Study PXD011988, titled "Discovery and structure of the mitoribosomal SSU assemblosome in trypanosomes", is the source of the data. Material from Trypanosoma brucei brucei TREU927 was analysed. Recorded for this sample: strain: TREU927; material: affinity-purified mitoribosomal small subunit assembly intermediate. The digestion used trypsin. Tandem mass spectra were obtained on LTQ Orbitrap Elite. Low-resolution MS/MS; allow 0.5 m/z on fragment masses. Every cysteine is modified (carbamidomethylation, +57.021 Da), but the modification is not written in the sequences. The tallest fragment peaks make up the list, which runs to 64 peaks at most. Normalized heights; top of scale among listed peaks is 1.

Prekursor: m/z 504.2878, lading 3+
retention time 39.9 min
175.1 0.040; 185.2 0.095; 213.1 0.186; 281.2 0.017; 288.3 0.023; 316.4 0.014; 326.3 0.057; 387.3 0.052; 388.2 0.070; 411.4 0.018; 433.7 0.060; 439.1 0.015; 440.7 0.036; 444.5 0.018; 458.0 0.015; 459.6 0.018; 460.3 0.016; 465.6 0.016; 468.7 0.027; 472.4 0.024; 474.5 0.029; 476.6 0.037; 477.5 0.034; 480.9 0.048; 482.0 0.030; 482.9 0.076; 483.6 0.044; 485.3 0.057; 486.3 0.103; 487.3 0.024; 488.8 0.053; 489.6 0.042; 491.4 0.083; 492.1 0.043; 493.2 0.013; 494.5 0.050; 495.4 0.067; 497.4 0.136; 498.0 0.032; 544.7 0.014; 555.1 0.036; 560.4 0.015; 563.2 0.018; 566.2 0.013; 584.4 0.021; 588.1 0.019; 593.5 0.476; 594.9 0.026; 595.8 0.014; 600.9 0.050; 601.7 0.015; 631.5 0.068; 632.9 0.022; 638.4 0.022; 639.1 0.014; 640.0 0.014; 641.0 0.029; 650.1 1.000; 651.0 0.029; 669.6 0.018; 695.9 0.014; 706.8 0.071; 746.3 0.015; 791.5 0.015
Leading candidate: VLLPKDDVEDVLR [0.99]
Modified residues: none
Theoretical neutral mass: 1509.8403 Da
Precursor error: +0.9 ppm
From protein: HD domain-containing protein (Tb07.26A24.320, Q57X97)
Protein's organism: Trypanosoma brucei
Precursor neutral mass: 1509.842 Da
Residues whose order the peaks leave open: V1-L2, P4-K5, D6-V8, E9-D10
Identified fragments: 175.1 y(1) | 185.2 a(2) | 213.1 b(2) | 288.3 y(2) | 326.3 b(3) | 387.3 y(3) | 480.9 y(8)^2 | 593.5 y(10)^2 | 631.5 y(5) | 650.1 y(11)^2